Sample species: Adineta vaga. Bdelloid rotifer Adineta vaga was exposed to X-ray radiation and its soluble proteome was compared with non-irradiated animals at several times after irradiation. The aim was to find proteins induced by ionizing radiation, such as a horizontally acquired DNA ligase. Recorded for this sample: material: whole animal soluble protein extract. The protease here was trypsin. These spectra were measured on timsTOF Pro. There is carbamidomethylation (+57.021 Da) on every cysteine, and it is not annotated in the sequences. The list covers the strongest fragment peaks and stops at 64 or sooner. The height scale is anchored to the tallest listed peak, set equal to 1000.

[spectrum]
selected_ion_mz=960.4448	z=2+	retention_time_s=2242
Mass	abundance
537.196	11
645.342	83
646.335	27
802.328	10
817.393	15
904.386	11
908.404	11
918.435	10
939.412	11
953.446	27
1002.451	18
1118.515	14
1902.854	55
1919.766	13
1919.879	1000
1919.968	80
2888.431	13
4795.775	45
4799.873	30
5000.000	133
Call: TFQCQHTVTGDPIEMR, 90%
Modified residues: only the fixed ones; Molecular formula: C80H126N24O27S2; Precursor error: +4.4 ppm; Explained intensity: 70%; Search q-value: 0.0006; Stretches of unproven order: T1-H6, T7-V8, G10-D11, P12-R16
Annotated peaks: 1919.88 precursor | 645.34 y5 | 1002.45 b8 | 817.39 y7 | 802.33 b6 | 918.44 y8